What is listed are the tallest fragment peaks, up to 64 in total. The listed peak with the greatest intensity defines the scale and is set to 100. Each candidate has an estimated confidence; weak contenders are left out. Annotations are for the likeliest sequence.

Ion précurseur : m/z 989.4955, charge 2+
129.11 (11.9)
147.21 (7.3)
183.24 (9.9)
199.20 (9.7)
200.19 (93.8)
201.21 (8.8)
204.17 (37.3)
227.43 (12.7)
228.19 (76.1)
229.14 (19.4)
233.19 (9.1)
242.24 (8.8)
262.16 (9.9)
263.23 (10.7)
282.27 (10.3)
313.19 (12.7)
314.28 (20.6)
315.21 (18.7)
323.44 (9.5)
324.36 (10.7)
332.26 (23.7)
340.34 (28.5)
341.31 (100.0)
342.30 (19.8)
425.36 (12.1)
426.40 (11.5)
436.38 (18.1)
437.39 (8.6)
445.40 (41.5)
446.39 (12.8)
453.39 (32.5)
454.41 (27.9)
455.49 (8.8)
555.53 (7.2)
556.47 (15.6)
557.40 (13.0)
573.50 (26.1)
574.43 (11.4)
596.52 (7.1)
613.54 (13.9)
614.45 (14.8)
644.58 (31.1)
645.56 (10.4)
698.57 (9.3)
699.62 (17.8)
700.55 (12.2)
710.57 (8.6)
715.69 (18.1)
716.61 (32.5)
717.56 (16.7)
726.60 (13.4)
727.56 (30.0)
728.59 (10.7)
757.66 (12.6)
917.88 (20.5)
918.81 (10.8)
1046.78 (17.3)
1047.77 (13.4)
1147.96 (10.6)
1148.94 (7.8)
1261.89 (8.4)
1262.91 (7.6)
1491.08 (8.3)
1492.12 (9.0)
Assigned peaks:
| m/z | ion |
|---|---|
| 147.21 | y1 |
| 204.17 | y2 |
| 332.26 | y3 |
| 445.40 | y4 |
| 573.50 | y5 |
| 644.58 | y6 |
| 757.66 | y7 |
| 1046.78 | y9 |
| 1261.89 | y11 |
| 228.19 | b2 |
| 341.31 | b3 |
| 129.11 | y1-H2O |
| 314.28 | y3-H2O |
| 555.53 | y5-H2O |
| 556.47 | y5-NH3 |
| 323.44 | b3-H2O |
| 324.36 | b3-NH3 |
| 699.62 | b6-H2O |
| 200.19 | a2 |
| 313.19 | a3 |
| 446.39 | y4 13C |
| 645.56 | y6 13C |
| 1047.77 | y9 13C |
| 1262.91 | y11 13C |
Peptide matches:
- NLLFNDNTEC(cam)LAQLQGK - 99%
Formula: C84H136N24O29S
Calculated mass: 1976.9626 Da
Error: +7.0 ppm
Explained intensity: 52%
Cleavages seen: 11 of 16
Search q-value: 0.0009
Neutral mass: 1976.976 Da
Order not fixed by the main ion series: N1-L2, F4-D6, N7-T8, E9-C10

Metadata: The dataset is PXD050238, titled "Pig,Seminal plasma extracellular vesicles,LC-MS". Sample species: Sus scrofa domesticus. Sample conditions: strain: Yorkshire; material: seminal plasma extracellular vesicles; extract: ultracentrifugation-isolated vesicles, urea lysis, FASP trypsin digest. The peptides result from digestion with trypsin. Run on Orbitrap Fusion, fragmented with HCD. Fragments were measured at unit resolution, so match them within 0.5 m/z.